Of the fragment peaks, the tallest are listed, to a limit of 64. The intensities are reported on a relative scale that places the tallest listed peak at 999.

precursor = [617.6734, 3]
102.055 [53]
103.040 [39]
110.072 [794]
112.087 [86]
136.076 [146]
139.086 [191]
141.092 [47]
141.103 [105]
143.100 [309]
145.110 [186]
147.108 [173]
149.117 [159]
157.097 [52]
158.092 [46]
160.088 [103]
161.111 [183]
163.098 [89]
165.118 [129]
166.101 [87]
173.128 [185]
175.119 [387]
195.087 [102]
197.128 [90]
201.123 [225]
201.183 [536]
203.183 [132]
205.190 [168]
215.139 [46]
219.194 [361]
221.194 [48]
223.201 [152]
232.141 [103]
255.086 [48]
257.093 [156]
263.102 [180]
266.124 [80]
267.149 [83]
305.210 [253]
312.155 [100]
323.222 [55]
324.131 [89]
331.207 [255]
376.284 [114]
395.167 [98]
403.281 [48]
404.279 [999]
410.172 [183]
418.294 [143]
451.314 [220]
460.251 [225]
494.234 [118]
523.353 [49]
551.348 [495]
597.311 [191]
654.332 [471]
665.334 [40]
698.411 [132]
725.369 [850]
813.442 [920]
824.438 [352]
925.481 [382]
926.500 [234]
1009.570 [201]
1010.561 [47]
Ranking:
- [iTRAQ8plex]-VFFDITVAGHEVGR [0.99]
Calculated monoisotopic mass: 1849.9993 Da
Error: -0.5 ppm
Cleavages seen: 13 of 13
Source protein: Peptidyl-prolyl cis-trans isomerase (PPIC, A0A3Q1FZL4)
Taxon: Acanthochromis polyacanthus
Measured neutral mass: 1849.998 Da
Peak annotations:
404.279 → b1
813.442 → b4
725.369 → y7
110.072 → imm H
551.348 → b2
654.332 → y6
175.119 → y1
925.481 → y9
824.438 → y8
331.207 → y3
305.210 → cleaved tag
460.251 → y4
201.123 → internal TV
1009.570 → b6-H2O
597.311 → y5
173.128 → internal TV-CO
410.172 → internal FFD
263.102 → internal FD
698.411 → b3
376.284 → a1
232.141 → y2
195.087 → internal GH
395.167 → internal AGHE
197.128 → internal IT-H2O
324.131 → internal GHE
112.087 → imm R-NH3
266.124 → internal AGH
102.055 → imm E
157.097 → internal VG
523.353 → a2
158.092 → y1-NH3
215.139 → internal IT

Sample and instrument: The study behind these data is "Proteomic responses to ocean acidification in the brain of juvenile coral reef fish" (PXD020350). This sample is of Acanthochromis polyacanthus origin. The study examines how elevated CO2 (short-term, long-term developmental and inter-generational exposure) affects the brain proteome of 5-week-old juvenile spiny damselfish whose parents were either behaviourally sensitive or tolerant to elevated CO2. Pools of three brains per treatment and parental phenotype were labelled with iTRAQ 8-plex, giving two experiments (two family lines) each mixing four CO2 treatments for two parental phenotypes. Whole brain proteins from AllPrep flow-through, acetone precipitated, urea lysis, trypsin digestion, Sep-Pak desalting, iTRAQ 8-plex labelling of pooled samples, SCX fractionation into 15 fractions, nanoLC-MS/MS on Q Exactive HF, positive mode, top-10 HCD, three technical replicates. The proteins underwent trypsin digestion. Measured on Q Exactive HF.